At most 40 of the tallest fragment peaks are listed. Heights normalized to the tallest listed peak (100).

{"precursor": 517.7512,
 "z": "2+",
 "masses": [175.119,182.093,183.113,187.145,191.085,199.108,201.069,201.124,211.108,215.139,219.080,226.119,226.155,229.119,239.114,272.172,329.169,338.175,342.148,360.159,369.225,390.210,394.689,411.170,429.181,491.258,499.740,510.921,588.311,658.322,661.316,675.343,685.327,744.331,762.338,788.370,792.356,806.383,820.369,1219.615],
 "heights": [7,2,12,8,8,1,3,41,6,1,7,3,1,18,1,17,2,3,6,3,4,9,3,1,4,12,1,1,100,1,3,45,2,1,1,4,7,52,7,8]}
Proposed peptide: EVMSPTGSAR
ID confidence: 99%
Other candidates: none
Chemical formula: C41H71N13O16S
Theoretical neutral mass: 1033.4862 Da
Precursor error: +1.5 ppm
Protein's organism: Mus musculus
Observed mass: 1033.488 Da
Marked peaks:
y1: 175.12
int MS-28: 191.09
int PT: 199.11
int MS-18: 201.07
a2: 201.12
b2-18: 211.11
int MS: 219.08
b2: 229.12
y7-18^2: 329.17
y7^2: 338.18
b3-18: 342.15
b3: 360.16
y4: 390.21
y8-18^2: 394.69
b4-18: 429.18
y5: 491.26
y6: 588.31
y7-17: 658.32
y7: 675.34
y8-18: 788.37
y8: 806.38

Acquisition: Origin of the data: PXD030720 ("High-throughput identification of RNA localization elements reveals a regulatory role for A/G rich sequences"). The sample was sourced from Mus musculus. Proteolysis: trypsin. Acquired on Q Exactive HF. Peaks come from MaxQuant's processed lists, in which most multiply charged fragments are given as 1+.